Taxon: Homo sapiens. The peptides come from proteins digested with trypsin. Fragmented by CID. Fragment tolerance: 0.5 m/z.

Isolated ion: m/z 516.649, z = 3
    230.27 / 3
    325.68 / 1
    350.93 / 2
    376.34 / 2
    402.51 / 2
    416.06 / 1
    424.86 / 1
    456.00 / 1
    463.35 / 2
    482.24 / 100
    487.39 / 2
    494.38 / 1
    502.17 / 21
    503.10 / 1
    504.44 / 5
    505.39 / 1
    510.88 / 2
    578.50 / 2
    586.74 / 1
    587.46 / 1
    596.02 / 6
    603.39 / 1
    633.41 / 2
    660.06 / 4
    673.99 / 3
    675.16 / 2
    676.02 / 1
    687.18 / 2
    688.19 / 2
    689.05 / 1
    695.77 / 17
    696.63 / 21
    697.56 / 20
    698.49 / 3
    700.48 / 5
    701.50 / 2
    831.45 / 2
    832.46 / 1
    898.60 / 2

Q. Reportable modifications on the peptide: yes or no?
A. Yes, the following: a TMT 6/10/11-plex tag on the N-terminus and a TMT 6/10/11-plex tag on K9.

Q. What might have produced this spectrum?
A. {"(+229.16)-YTRPTPVQK(+229.16)": "90%", "(+229.16)-SLRDFNIPK(+229.16)": "5%"}
Another sequence also explains some of the peaks.

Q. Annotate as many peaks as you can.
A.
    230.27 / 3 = ?
    325.68 / 1 = ?
    350.93 / 2 = ?
    376.34 / 2 = y1
    402.51 / 2 = ?
    416.06 / 1 = ?
    424.86 / 1 = ?
    456.00 / 1 = ?
    463.35 / 2 = ?
    482.24 / 100 = ?
    487.39 / 2 = ?
    494.38 / 1 = ?
    502.17 / 21 = ?
    503.10 / 1 = ?
    504.44 / 5 = y2
    505.39 / 1 = y2 M+1
    510.88 / 2 = parent-H2O 3+
    578.50 / 2 = ?
    586.74 / 1 = ?
    587.46 / 1 = ?
    596.02 / 6 = ?
    603.39 / 1 = ?
    633.41 / 2 = b3-NH3
    660.06 / 4 = ?
    673.99 / 3 = ?
    675.16 / 2 = ?
    676.02 / 1 = ?
    687.18 / 2 = ?
    688.19 / 2 = ?
    689.05 / 1 = ?
    695.77 / 17 = ?
    696.63 / 21 = ?
    697.56 / 20 = ?
    698.49 / 3 = ?
    700.48 / 5 = y4
    701.50 / 2 = y4 M+1
    831.45 / 2 = b5-NH3
    832.46 / 1 = b5-NH3 M+1
    898.60 / 2 = ?

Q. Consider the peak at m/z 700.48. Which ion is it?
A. What appears at m/z 700.48 is y4, namely the last 4 residues (PVQK), charge 1+.

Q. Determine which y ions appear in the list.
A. y1, y2 and y4.